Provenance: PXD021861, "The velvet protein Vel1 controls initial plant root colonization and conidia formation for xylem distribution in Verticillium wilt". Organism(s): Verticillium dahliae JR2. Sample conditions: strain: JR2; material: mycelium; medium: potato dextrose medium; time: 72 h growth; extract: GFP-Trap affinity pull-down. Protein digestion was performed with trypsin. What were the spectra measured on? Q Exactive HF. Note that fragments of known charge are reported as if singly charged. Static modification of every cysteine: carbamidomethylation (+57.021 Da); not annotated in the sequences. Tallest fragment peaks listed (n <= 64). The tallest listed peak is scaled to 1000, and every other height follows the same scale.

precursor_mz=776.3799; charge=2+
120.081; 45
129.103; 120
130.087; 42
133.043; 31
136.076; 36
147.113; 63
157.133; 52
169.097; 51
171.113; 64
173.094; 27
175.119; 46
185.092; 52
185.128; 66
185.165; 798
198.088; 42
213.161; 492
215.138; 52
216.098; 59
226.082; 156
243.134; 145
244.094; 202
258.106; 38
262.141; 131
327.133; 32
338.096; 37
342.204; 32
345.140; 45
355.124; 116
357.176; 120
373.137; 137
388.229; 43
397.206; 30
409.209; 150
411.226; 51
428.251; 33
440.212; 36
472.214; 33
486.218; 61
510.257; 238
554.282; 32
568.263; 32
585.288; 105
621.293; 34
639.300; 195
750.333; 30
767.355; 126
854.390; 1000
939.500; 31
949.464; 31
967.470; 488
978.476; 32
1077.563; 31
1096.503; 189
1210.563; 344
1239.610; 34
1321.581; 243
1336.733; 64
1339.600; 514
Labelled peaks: 120.081 imm F, 129.103 y_1-H2O, 130.087 y_1-NH3, 147.113 y_1, 185.165 a_2, 198.088 SQ-H2O internal, 213.161 b_2, 215.138 LE-CO internal, 216.098 SQ internal, 226.082 EN-H2O internal, 243.134 LE internal, 244.094 EN internal, 262.141 y_2, 327.133 SQE-H2O internal, 342.204 b_3, 345.140 SQE internal, 355.124 ENE-H2O internal, 357.176 LEN internal, 373.137 ENE internal, 409.209 y_3, 486.218 LENE internal, 510.257 y_4, 568.263 b_5-NH3, 585.288 b_5, 621.293 y_5-H2O, 639.300 y_5, 750.333 y_6-NH3, 767.355 y_6, 854.390 y_7, 949.464 y_8-H2O, 967.470 y_8, 1096.503 y_9, 1210.563 y_10, 1321.581 y_11-H2O, 1339.600 y_11
Match: VLENEISQETFDK, probability 99%
Formula: C67H106N16O26; Calculated mass: 1550.7464 Da; Mass error: -0.8 ppm; Intensity explained: 87%; Bonds covered: 11 of 12; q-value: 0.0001; Neutral mass: 1550.745 Da